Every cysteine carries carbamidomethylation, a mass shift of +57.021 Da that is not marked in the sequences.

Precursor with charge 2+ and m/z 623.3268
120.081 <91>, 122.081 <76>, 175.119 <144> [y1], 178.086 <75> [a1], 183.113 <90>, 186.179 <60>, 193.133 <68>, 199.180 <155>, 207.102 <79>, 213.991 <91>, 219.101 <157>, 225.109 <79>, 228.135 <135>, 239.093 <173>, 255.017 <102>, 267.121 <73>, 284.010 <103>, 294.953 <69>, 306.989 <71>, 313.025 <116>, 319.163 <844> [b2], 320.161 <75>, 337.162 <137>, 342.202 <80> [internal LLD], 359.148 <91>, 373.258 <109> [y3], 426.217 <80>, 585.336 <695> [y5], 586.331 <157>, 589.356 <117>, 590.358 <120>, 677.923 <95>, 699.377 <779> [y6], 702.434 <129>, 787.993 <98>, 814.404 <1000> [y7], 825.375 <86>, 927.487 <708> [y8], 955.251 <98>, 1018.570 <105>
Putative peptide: (+42.01)-YLLDNPDVVR, 0.99
PTMs: acetylation on the N-terminus
Molecular formula: C56H88N14O18
Mass error: -0.8 ppm
Matched intensity: 58%
Source protein: Electron transfer flavoprotein beta subunit lysine methyltransferase (ETFBKMT, Q8IXQ9)
Organism: Homo sapiens
Stretches of unproven order: Y1-L2, P6-D7

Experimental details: The origin of the sample is Homo sapiens. The proteins had been digested by trypsin. Fragmentation was done with HCD.